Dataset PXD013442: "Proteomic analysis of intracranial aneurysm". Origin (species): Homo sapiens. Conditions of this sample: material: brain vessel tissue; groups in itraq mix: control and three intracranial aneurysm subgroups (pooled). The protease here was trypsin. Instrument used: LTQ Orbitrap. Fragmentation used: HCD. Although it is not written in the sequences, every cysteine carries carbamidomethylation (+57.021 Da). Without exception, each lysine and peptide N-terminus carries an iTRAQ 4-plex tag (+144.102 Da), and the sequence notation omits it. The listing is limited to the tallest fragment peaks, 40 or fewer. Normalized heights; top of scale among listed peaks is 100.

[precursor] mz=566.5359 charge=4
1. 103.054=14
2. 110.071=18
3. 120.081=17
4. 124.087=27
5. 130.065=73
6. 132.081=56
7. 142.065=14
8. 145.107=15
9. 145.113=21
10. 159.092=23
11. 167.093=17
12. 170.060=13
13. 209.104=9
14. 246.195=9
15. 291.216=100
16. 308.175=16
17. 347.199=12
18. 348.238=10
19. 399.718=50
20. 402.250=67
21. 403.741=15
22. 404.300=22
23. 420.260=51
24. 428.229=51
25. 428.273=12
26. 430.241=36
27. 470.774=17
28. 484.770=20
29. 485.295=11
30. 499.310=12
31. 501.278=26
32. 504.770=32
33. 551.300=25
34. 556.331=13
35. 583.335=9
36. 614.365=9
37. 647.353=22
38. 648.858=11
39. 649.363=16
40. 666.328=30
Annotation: 291.22 [y1], 420.26 [y2], 551.30 [y3], 666.33 [y4], 308.18 [b1], 399.72 [b5++], 428.23 [b6++], 484.77 [b7++], 648.86 [b10++], 402.25 [y2-H2O], 110.07 [imm(H)], 159.09 [imm(W)], 649.36 [b10++ 13C]
Matches:
* YPIE[Methyl]HGIITNWDDMEK, probability 0.50
Neutral mass: 2262.114 Da